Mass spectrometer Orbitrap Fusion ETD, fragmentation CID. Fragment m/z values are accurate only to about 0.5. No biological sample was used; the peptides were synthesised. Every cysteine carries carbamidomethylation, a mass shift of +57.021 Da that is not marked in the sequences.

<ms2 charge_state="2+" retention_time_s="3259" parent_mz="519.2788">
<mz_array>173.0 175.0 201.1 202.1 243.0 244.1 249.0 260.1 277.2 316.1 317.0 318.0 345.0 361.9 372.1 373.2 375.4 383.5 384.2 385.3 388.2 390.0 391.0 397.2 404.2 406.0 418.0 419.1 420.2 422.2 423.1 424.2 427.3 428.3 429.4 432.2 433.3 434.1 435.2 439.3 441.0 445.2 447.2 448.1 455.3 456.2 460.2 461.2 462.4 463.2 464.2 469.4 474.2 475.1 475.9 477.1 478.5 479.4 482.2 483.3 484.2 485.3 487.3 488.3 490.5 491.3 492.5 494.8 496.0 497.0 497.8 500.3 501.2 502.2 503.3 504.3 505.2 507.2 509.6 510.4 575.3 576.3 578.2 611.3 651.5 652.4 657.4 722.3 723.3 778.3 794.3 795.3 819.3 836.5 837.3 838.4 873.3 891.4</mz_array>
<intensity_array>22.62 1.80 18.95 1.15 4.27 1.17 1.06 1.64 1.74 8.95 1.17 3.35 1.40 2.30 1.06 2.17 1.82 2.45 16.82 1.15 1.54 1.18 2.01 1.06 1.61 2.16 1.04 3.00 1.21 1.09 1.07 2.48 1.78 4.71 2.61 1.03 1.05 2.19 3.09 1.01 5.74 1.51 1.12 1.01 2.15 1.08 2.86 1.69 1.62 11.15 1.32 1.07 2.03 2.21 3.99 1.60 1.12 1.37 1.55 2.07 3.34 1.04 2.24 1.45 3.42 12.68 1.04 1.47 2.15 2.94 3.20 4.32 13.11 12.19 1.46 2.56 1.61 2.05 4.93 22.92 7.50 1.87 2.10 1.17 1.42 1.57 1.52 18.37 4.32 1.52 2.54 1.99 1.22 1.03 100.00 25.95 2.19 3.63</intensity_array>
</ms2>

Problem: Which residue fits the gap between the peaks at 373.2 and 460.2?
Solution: Between the peaks lies a gap of 87.0, matching serine (S), for which the residue mass is 87.0.

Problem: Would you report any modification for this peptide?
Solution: No modifications to list.

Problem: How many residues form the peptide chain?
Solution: A total of 9 residues.

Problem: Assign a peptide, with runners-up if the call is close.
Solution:
#1 SLDFDSLLK (confidence 0.99)

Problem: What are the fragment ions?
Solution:
* 173.0 = a2
* 201.1 = b2
* 243.0 = y2-17
* 316.1 = b3
* 373.2 = y3
* 419.1 = y7^2+
* 435.2 = a4
* 460.2 = y4
* 463.2 = b4
* 464.2 = b4 isotope
* 510.4 = prec-18^2+
* 575.3 = y5
* 576.3 = y5 isotope
* 578.2 = b5
* 722.3 = y6
* 723.3 = y6 isotope
* 837.3 = y7
* 838.4 = y7 isotope
* 873.3 = b8-18
* 891.4 = b8

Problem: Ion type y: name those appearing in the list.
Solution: y3, y4, y5, y6 and y7.